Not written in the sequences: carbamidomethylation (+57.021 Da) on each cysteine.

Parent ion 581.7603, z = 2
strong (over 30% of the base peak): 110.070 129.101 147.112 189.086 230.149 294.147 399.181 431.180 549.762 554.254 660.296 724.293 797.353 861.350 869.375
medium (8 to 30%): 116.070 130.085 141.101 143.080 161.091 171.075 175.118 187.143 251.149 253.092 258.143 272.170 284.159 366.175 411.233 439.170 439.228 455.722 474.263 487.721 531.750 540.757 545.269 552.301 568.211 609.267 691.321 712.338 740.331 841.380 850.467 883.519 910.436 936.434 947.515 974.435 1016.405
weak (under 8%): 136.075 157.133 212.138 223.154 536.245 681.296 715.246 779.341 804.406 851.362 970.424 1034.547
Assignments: 147.112 is y1+, 294.147 is y2+, 609.267 is y4+, 724.293 is y5+, 861.350 is y6+, 431.180 is y6++, 974.435 is y7+, 487.721 is y7++, 189.086 is b2+, 439.228 is b4+, 554.254 is b5+, 740.331 is b6+, 869.375 is b7+, 1016.405 is b8+, 129.101 is y1-H2O+, 130.085 is y1-NH3+, 230.149 is y2-CH4SO+, 545.269 is y4-CH4SO+, 660.296 is y5-CH4SO+, 797.353 is y6-CH4SO+, 399.181 is y6-CH4SO++, 910.436 is y7-CH4SO+, 455.722 is y7-CH4SO++, 171.075 is b2-H2O+, 284.159 is b3-H2O+, 536.245 is b5-H2O+, 851.362 is b7-H2O+, 161.091 is a2+, 411.233 is a4+, 712.338 is a6+, 841.380 is a7+, 549.762 is precursor-CH4SO++, 223.154 is internal LH-CO, 251.149 is internal LH, 253.092 is internal HD, 366.175 is internal LHD, 439.170 is internal HDW, 568.211 is internal HDWE, 110.070 is imm(H)
ID: STLHDWEM[+15.9949]K, very high, 99%
Cleavages seen: 7 of 8; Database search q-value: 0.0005; Source protein: Lipid/polyisoprenoid-binding YceI-like domain-containing protein (Fjoh_1780, A5FJ04); Position in protein: 45-53

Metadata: Taxonomy: Flavobacterium johnsoniae UW101. Sample conditions: strain: UW101; material: soluble fraction; extract: SDS-PAGE gel bands, trypsin digest. The peptides come from proteins digested with trypsin. The data come from Orbitrap Fusion Lumos.